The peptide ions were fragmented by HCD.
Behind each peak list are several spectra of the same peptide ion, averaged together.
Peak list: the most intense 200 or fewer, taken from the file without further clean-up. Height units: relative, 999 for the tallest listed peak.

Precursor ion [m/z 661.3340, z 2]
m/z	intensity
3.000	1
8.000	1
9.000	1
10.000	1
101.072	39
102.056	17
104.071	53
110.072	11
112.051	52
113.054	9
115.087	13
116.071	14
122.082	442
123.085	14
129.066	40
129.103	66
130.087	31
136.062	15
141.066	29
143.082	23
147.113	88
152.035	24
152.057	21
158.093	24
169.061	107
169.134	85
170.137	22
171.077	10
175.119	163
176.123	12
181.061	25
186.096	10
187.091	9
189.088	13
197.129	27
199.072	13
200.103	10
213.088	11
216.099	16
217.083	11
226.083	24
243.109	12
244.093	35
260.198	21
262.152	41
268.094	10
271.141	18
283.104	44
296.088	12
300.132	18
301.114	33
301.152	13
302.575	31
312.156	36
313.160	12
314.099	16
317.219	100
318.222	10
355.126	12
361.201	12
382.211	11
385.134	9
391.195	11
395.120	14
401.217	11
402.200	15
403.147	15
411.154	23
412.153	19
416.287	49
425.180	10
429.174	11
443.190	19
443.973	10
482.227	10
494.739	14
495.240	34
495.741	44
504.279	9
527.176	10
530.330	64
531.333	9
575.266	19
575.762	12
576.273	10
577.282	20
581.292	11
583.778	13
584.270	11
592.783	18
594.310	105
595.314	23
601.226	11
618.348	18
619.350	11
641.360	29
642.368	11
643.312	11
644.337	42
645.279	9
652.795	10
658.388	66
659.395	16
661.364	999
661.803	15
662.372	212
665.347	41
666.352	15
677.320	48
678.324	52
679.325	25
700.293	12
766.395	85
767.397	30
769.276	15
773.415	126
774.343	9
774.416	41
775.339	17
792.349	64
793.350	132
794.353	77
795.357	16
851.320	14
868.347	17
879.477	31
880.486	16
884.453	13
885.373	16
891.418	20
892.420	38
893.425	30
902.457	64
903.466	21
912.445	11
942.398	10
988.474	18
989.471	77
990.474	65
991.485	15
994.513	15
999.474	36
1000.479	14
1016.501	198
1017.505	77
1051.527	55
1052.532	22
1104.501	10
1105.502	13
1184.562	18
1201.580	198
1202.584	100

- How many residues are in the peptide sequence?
  A total of 14 residues.

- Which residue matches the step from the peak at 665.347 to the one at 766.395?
  Difference 101.048, in line with threonine (T) (residue mass 101.048).

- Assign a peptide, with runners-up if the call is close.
  AAQGDITAPGGAHR (99%)

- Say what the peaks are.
  101.072 Q immonium
110.072 H immonium
115.087 a2+
143.082 b2+
158.093 y1-NH3+
175.119 y1+
176.123 y1+ M+1
271.141 b3+
425.180 b5-H2O+
443.190 b5+
577.282 y6-NH3+
581.292 y12-H2O++
594.310 y6+
595.314 y6+ M+1
665.347 y7+
666.352 y7+ M+1
766.395 y8+
767.397 y8+ M+1
879.477 y9+
880.486 y9+ M+1
994.513 y10+
1051.527 y11+
1052.532 y11+ M+1

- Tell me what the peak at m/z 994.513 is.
  What appears at m/z 994.513 is y10+, namely the last 10 residues (DITAPGGAHR), charge 1+.

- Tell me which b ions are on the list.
  b2, b3 and b5.

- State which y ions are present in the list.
  y1, y6, y7, y8, y9, y10 and y11.